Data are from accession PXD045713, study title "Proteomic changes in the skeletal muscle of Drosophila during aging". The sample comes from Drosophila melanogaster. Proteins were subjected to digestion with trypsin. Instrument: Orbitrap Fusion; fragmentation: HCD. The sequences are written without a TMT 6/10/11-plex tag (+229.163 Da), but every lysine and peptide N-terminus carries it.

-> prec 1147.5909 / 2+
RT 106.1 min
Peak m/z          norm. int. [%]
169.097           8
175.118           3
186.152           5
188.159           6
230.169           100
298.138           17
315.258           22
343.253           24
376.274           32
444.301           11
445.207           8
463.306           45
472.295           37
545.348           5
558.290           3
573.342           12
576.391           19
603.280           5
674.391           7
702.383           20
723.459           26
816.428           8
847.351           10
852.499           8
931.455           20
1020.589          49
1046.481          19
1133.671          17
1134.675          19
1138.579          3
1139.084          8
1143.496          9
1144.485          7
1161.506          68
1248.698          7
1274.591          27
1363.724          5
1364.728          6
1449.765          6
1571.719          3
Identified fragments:
* 376.274 = y1 +K
* 463.306 = y2 +S
* 576.391 = y3 +L
* 723.459 = y4 +F
* 852.499 = y5 +E
* 1020.589 = y7 +PA
* 1133.671 = y8 +L
* 1248.698 = y9 +D
* 1363.724 = y10 +D
* 343.253 = b1 +L
* 472.295 = b2 +E
* 573.342 = b3 +T
* 702.383 = b4 +E
* 816.428 = b5 +N
* 931.455 = b6 +D
* 1046.481 = b7 +D
* 1161.506 = b8 +D
* 1274.591 = b9 +L
* 1571.719 = b12 +PAE
* 1143.496 = b8-H2O
* 1144.485 = b8-NH3
* 315.258 = a1
* 444.301 = a2
* 545.348 = a3
* 674.391 = a4
* 1138.579 = p-H2O++
* 1139.084 = p-NH3++
* 169.097 = internal PA
* 298.138 = internal PAE
* 445.207 = internal PAEF
* 558.290 = internal PAEFL
* 230.169 = cleaved tag
* 1134.675 = y8 isotope
* 1364.728 = y10 isotope
Possible peptides:
1. LETENDDDLPAEFLSK	very high
Mods: only the fixed ones
Molecular formula: C95[13C]8H162N20[15N]2O36
Error: -2.6 ppm
Explained intensity: 95%
Species: Drosophila melanogaster